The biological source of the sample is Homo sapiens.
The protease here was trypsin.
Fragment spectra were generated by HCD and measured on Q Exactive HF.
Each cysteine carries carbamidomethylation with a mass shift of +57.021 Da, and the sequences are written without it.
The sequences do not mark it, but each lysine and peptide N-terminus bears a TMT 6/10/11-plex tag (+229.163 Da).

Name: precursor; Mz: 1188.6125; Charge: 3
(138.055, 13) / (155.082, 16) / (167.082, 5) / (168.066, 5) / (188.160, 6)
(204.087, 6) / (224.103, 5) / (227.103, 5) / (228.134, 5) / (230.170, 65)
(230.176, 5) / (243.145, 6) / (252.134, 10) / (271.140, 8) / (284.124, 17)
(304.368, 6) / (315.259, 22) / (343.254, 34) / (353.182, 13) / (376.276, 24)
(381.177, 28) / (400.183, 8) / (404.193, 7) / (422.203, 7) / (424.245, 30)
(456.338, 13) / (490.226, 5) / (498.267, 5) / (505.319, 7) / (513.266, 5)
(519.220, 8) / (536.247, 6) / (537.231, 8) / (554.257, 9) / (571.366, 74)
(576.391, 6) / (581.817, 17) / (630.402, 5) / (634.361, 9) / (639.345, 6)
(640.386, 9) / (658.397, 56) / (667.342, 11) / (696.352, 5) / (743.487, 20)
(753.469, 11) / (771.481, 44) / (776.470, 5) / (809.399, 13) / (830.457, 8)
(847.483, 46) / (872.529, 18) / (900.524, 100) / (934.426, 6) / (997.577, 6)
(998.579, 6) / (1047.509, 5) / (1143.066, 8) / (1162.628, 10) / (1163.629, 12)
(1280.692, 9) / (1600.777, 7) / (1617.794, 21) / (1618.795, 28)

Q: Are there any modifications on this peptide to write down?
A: No modifications to list.

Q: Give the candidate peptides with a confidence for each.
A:
1. LLDSLEPPGEPGPSTNIPENDTVDGREEK - very strong, 99%

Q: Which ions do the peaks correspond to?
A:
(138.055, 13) none / (155.082, 16) internal PG / (167.082, 5) none / (168.066, 5) none / (188.160, 6) none
(204.087, 6) none / (224.103, 5) none / (227.103, 5) internal EP / (228.134, 5) internal NI / (230.170, 65) whole tag
(230.176, 5) none / (243.145, 6) none / (252.134, 10) internal PPG / (271.140, 8) none / (284.124, 17) internal PGE
(304.368, 6) none / (315.259, 22) a1 / (343.254, 34) b1 / (353.182, 13) none / (376.276, 24) y1
(381.177, 28) internal EPPG / (400.183, 8) internal PSTN / (404.193, 7) none / (422.203, 7) none / (424.245, 30) y5++
(456.338, 13) b2 / (490.226, 5) none / (498.267, 5) none / (505.319, 7) y2 / (513.266, 5) internal PSTNI
(519.220, 8) none / (536.247, 6) none / (537.231, 8) none / (554.257, 9) internal PGPSTN / (571.366, 74) b3
(576.391, 6) none / (581.817, 17) y8++ / (630.402, 5) a4 / (634.361, 9) y3 / (639.345, 6) none
(640.386, 9) b4-H2O / (658.397, 56) b4 / (667.342, 11) none / (696.352, 5) y10++ / (743.487, 20) a5
(753.469, 11) b5-H2O / (771.481, 44) b5 / (776.470, 5) none / (809.399, 13) y12++ / (830.457, 8) y5-NH3
(847.483, 46) y5 / (872.529, 18) a6 / (900.524, 100) b6 / (934.426, 6) none / (997.577, 6) b7
(998.579, 6) b7 13C / (1047.509, 5) none / (1143.066, 8) none / (1162.628, 10) y8 / (1163.629, 12) y8 13C
(1280.692, 9) b10 / (1600.777, 7) y12-NH3 / (1617.794, 21) y12 / (1618.795, 28) y12 13C

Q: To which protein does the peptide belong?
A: Protein TFG (TFG, Q92734), residues 119 to 147.

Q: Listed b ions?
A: b1, b2, b3, b4, b5, b6, b7 and b10.

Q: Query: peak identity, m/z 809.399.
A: m/z 809.399, ion y12++, the last 12 residues (PENDTVDGREEK), charge 2+.

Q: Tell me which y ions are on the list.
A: y1, y2, y3, y5, y8, y10 and y12.